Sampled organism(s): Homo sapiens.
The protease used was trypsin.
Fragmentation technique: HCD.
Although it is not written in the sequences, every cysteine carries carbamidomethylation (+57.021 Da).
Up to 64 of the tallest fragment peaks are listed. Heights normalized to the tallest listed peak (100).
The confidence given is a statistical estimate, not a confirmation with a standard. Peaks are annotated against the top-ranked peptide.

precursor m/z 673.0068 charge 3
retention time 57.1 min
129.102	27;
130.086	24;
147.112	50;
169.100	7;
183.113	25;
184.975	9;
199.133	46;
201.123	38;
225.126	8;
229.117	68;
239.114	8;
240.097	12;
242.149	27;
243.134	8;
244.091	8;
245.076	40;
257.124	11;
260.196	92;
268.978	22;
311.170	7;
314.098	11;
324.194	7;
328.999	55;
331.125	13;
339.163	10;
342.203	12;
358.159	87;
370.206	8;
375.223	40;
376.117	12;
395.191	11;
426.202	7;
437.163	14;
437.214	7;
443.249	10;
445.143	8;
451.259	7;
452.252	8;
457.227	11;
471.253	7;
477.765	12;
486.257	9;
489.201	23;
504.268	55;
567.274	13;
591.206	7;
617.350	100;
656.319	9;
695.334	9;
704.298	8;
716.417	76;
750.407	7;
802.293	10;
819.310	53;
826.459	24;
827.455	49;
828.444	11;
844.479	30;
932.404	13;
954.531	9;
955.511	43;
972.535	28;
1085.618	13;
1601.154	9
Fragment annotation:
147.11 → y1
260.20 → y2
375.22 → y3
504.27 → y4
617.35 → y5
716.42 → y6
844.48 → y7
972.54 → y8
1085.62 → y9
229.12 → b2
358.16 → b3
489.20 → b4
819.31 → b7
932.40 → b8
129.10 → y1-H2O
130.09 → y1-NH3
486.26 → y4-H2O
826.46 → y7-H2O
827.46 → y7-NH3
954.53 → y8-H2O
955.51 → y8-NH3
477.77 → y8-H2O 2+
802.29 → b7-NH3
201.12 → a2
242.15 → LQ internal
243.13 → LE internal
244.09 → QD internal
245.08 → DE internal
257.12 → QQ internal
331.13 → SQD internal
342.20 → DIL internal
370.21 → LQQ internal
376.12 → DEM internal
457.23 → VLED internal
ID: IDEMSQDILQQVLEDIK (firm)
Modified residues: none
Formula: C86H145N21O32S
Theoretical neutral mass: 2016.0085 Da
Explained intensity: 75%
Bonds covered: 13 of 16